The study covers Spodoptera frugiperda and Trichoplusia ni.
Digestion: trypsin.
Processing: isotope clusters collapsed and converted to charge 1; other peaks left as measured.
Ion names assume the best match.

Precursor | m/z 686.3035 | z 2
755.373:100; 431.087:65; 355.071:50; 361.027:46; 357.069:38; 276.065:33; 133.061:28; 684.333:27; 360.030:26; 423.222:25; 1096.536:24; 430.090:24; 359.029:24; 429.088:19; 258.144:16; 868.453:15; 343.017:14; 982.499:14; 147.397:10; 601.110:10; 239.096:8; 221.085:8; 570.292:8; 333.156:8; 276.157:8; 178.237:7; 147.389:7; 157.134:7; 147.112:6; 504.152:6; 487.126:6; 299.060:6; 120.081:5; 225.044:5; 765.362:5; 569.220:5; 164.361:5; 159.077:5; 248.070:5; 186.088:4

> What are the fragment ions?
y_1 +K (147.112) | y_2 +E (276.157) | y_3 +F (423.222) | y_4 +F (570.292) | y_5 +N (684.333) | y_6 +A (755.373) | y_7 +I (868.453) | y_8 +N (982.499) | y_9 +N (1096.536) | b_2 +DC[Carbamidomethyl] (276.065) | b_4 +NN (504.152) | y_2-H2O (258.144) | b_4-NH3 (487.126) | a_2 (248.070) | internal AN (186.088) | internal ANF (333.156) | F immonium (120.081)

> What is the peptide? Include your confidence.
1) DC[Carbamidomethyl]NNIANFFEK (secure)

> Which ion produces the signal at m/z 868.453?
The signal at m/z 868.453 is annotated y_7: the last 7 residues (IANFFEK), charge 1+.

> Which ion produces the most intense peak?
m/z 755.373 is y_6: the last 6 residues (ANFFEK), charge 1+.

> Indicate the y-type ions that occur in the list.
y1, y2, y3, y4, y5, y6, y7, y8 and y9.

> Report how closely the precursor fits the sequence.
The m/z calculates to 686.3035, so the error is 0.0 ppm.